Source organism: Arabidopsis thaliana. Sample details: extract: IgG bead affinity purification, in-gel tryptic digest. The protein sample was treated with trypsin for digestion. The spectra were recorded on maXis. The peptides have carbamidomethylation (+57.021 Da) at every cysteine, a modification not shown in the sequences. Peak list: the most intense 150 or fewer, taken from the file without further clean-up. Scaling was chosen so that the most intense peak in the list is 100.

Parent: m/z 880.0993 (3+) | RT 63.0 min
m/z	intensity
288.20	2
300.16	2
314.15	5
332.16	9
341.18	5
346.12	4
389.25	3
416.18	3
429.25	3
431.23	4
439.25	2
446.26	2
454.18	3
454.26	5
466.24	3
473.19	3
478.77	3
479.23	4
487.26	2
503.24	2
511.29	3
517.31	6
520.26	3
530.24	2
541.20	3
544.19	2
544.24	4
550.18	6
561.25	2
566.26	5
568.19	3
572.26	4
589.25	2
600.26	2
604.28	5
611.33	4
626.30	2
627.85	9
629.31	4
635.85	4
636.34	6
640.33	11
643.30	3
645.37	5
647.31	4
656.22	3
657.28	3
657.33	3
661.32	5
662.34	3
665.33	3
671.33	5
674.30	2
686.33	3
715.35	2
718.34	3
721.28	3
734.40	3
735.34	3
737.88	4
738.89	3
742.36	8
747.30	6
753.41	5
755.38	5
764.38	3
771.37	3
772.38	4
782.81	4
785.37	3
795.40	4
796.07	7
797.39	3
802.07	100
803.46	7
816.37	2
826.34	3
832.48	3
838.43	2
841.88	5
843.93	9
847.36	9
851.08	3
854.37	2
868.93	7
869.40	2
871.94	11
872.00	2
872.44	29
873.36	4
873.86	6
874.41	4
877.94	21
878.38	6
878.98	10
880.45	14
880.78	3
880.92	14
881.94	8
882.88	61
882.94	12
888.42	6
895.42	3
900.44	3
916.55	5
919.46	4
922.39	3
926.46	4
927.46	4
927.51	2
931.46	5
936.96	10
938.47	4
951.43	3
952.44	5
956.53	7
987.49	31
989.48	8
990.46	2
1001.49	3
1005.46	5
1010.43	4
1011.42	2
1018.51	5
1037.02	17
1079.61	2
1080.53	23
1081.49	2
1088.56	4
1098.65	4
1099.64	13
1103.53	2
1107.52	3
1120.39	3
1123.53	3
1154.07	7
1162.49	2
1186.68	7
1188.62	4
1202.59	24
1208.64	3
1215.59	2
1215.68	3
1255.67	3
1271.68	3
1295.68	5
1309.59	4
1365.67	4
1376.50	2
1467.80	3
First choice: SFPFSVTEGPDGYPLIHANYLGEK
How sure: 0.99
PTMs: none
Formula: C123H176N28O37
Error: +0.4 ppm
Explained intensity: 35%
Bond coverage: 13 of 23
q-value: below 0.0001
Observed mass: 2637.276 Da
Residues the ladder does not order: S1-F2, G12-Y13, P14-I16, H17-Y20, L21-K24
What each peak is:
mz,ion
446.26,y4
931.46,y8
466.24,y8^2
627.85,y11^2
737.88,y13^2
795.40,y14^2
843.93,y15^2
872.44,y16^2
936.96,y17^2
987.49,y18^2
1037.02,y19^2
1080.53,y20^2
1154.07,y21^2
1202.59,y22^2
802.07,y22^3
332.16,b3
479.23,b4
566.26,b5
665.33,b6
895.42,b8
952.44,b9
314.15,b3-H2O
647.31,b6-H2O
300.16,int LGE
431.23,int PFSV
661.32,int PFSVTE
Probable second peptide in the scan: DDIEVVAVNDPFIDAK, charge 2, m/z 880.44; its peaks: b4 473.19, b5 572.26, b7 742.36, y11 1188.62